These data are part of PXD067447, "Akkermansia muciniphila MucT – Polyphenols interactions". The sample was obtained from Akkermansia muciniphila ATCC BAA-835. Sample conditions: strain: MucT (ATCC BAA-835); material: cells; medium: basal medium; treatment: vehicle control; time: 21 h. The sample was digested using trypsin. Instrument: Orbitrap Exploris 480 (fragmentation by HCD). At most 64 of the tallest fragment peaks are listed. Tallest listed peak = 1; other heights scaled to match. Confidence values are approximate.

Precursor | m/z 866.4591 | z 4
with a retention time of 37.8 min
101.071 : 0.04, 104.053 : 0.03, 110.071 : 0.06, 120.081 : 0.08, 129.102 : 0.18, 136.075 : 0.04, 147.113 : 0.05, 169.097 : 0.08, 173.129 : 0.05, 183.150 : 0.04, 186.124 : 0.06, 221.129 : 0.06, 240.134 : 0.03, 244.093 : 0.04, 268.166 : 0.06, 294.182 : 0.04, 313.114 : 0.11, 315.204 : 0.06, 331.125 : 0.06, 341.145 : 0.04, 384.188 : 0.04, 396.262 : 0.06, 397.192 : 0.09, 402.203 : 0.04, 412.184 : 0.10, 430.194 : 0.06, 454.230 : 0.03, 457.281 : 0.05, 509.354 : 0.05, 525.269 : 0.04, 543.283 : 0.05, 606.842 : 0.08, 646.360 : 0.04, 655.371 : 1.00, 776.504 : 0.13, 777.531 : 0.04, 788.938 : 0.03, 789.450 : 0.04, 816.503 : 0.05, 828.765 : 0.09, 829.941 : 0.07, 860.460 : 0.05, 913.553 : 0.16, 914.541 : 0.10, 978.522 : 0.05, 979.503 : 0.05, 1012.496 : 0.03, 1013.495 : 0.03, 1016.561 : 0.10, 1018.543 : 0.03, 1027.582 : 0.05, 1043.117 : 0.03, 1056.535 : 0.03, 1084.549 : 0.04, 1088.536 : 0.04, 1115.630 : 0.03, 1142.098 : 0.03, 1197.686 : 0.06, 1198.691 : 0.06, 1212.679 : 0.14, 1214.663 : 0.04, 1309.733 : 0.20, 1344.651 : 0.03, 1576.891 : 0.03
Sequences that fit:
#1 GDASVLMEQDGFQPLGKIPAVPPVCPPPKYIAK (prob. 90%)
Modifications: none
Precursor error: -0.5 ppm
Intensity explained: 65%
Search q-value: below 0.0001
Protein: Uncharacterized protein (Amuc_0520, B2UNY8)
Neutral mass: 3461.807 Da
Interpreted peaks: {"immonium Q": 101.071, "immonium M": 104.053, "immonium F": 120.081, "y1-H2O": 129.102, "immonium Y": 136.075, "y1": 147.113, "PA internal": 169.097, "GK internal": 186.124, "b3": 244.093, "PLG internal": 268.166, "VPP internal": 294.182, "b4-H2O": 313.114, "b4": 331.125, "PLGK internal": 396.262, "PPVC internal": 397.192, "b5-H2O": 412.184, "b5": 430.194, "y8^2+": 457.281, "b6-H2O": 525.269, "b6": 543.283, "y11^2+": 606.842, "y12^2+": 655.371, "y7": 816.503, "y8": 913.553, "y9": 1016.561, "y20^2+": 1043.117, "y10": 1115.630, "y11": 1212.679, "y12": 1309.733, "y15": 1576.891}